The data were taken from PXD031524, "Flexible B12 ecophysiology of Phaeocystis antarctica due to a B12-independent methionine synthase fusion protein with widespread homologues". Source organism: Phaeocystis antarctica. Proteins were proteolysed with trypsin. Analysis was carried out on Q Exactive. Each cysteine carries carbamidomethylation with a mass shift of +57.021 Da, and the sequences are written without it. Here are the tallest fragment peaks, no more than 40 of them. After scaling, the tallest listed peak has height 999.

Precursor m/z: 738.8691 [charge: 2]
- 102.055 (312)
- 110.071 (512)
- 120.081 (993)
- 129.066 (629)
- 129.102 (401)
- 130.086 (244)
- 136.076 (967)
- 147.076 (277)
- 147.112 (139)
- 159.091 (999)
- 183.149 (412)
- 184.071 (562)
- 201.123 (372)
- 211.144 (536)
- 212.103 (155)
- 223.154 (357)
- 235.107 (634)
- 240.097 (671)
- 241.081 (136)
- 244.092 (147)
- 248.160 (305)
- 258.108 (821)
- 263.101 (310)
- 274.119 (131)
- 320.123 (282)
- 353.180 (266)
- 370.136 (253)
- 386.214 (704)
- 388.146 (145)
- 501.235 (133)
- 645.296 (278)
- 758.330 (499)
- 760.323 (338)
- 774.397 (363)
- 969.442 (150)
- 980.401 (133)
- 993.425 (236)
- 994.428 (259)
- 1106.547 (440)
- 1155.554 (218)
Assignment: EQIGFQDAEQLAK
P(correct): 0.90
Modified residues: none
Precursor mass error: -1.3 ppm
Intensity explained: 33%
Bonds covered: 4 of 12
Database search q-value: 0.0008
Neutral mass: 1475.724 Da
Order not shown by the fragments: E1-Q2, G4-Q6, D7-A12
Peak labels: 120.081 -> immonium F; 258.108 -> b2+; 240.097 -> b2-H2O+; 1106.547 -> y10+; 129.102 -> y1-H2O+; 201.123 -> y2-NH3+; 774.397 -> y7+; 102.055 -> a1+; 353.180 -> b3-H2O+; 130.086 -> y1-NH3+; 147.112 -> y1+; 241.081 -> b2-NH3+